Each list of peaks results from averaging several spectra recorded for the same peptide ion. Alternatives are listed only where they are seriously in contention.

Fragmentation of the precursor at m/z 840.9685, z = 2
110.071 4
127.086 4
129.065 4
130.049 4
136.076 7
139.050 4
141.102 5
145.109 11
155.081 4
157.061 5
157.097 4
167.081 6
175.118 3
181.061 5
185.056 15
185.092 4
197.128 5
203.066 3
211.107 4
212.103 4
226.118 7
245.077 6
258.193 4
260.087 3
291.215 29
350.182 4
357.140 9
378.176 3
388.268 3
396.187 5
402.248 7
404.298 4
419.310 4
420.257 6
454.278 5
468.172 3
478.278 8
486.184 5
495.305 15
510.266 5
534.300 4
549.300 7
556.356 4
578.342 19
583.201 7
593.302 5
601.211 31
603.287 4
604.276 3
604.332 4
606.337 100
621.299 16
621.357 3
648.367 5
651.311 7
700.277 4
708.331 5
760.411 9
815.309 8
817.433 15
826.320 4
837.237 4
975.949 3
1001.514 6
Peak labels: 291.215 (y1 +K(+144.10)), 420.257 (y2 +E), 549.300 (y3 +E), 648.367 (y4 +V), 651.311 (b4), 708.331 (b5 +G), 402.248 (y2-18), 136.076 (immonium Y), 145.109 (whole tag)
Proposed sequence: (+144.10)-EYVDGIIVVEEK(+144.10) 90%
PTMs: an iTRAQ 4-plex tag on the N-terminus and an iTRAQ 4-plex tag on K12
Molecular formula: C71[13C]6H125N15[15N]2O24
Calculated mass: 1679.9225 Da
Bonds covered: 6 of 11
Order not fixed by the main ion series: E1-D4, I6-V8

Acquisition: Taxon: Plasmodium falciparum. Fragmentation was carried out by HCD.